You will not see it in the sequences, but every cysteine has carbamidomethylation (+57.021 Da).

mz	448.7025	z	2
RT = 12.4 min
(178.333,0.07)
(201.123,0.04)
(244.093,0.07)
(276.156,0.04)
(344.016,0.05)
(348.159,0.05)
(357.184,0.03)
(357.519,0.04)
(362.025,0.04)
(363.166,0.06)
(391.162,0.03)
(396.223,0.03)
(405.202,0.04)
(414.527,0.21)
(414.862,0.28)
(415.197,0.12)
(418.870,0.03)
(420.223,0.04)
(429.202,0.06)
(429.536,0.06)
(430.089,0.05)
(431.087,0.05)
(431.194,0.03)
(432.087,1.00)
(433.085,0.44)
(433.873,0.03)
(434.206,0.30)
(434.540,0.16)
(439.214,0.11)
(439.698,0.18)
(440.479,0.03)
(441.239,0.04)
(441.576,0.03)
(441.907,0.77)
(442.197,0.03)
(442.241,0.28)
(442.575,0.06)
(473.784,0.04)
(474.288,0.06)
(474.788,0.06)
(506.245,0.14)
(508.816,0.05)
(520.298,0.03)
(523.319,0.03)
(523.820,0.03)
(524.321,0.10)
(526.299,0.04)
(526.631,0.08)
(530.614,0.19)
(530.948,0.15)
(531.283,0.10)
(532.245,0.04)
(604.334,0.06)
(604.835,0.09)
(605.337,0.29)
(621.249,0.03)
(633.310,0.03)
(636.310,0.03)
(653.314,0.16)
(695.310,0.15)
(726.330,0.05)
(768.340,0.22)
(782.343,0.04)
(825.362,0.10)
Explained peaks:
  244.093 b3
  276.156 y2
  363.166 a4
  391.162 b4
  405.202 y3
  439.698 parent-H2O^2
  506.245 y4
  621.249 b6
  653.314 y5
  768.340 y6
  825.362 y7
Match: AGDFTEEK
Conf.: 90%
PTMs: none | Calculated mass: 895.3923 Da | Error: -2.1 ppm | Explained intensity: 14% | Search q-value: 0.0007 | Neutral mass: 895.390 Da

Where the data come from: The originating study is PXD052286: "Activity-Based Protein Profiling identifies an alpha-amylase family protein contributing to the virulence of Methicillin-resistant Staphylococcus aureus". The sample was taken from Staphylococcus aureus. The sample: strain: USA300 JE2; material: cells; medium: tryptic soy agar with 100 mM MgCl2; time: 24 h growth; extract: streptavidin enrichment of probe-labelled proteins. Protease for the digest: trypsin. Instrument: LTQ Orbitrap; fragmentation: CID.